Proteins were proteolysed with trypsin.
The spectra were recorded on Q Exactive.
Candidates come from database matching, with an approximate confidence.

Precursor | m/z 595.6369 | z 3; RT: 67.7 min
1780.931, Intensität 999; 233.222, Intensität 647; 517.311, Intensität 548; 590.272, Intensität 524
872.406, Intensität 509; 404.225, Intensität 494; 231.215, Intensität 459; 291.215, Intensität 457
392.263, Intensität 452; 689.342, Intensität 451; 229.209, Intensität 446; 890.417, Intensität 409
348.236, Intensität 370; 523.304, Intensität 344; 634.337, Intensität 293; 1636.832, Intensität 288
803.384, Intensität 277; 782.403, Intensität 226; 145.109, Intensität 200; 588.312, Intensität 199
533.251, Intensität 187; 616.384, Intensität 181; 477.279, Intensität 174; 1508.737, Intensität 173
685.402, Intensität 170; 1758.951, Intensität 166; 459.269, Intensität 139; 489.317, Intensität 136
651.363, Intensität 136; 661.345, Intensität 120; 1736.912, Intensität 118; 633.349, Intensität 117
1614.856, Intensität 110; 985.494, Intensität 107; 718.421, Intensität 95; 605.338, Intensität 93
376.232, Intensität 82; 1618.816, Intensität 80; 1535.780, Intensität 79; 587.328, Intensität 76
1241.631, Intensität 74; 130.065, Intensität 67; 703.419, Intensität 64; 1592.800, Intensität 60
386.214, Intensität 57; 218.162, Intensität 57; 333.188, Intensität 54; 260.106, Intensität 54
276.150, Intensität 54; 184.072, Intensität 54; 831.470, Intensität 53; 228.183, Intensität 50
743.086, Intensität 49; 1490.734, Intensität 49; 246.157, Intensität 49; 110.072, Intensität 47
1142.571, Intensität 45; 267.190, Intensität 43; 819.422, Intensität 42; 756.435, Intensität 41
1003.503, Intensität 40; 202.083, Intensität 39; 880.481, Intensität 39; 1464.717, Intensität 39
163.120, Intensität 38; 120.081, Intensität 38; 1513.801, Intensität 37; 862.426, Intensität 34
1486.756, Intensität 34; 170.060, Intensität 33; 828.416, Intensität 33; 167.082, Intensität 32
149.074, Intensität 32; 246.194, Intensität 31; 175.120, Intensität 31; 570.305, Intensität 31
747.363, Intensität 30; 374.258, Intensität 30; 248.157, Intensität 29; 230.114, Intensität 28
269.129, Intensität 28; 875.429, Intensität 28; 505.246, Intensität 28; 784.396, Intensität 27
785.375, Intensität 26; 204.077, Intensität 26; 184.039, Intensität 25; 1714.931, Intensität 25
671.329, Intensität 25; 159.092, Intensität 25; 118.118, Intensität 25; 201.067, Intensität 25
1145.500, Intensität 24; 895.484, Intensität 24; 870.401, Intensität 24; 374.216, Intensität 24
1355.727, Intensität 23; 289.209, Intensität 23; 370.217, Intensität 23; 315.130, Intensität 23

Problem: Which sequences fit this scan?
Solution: (itraq4)-MQEGVNSLMQMTK(itraq4) (almost certain, 99%)

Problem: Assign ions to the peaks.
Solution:
145.109: tag ion
248.157: a1
276.150: b1
291.215: y1
315.130: internal QEG
392.263: y2
523.304: y3
533.251: b3
590.272: b4
633.349: y4-H2O
634.337: y4-NH3
651.363: y4
661.345: a5
671.329: b5-H2O
689.342: b5
782.403: y5
785.375: b6-H2O
803.384: b6
862.426: a7
872.406: b7-H2O
890.417: b7
895.484: y6
985.494: b8-H2O
1003.503: b8